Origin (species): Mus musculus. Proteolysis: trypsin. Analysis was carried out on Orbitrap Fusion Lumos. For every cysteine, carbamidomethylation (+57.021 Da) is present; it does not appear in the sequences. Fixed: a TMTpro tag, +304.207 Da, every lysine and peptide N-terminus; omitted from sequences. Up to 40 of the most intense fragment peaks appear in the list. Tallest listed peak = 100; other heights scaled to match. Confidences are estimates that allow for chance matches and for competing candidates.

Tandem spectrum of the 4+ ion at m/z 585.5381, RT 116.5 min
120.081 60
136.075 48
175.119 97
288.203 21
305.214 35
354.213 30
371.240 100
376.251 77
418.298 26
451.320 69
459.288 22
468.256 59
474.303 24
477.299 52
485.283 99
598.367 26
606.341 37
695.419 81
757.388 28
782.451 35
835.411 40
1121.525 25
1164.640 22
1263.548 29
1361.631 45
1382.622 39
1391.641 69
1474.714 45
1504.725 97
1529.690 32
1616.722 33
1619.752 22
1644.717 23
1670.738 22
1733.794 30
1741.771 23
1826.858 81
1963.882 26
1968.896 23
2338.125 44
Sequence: unknown
Measured neutral mass: 2338.123 Da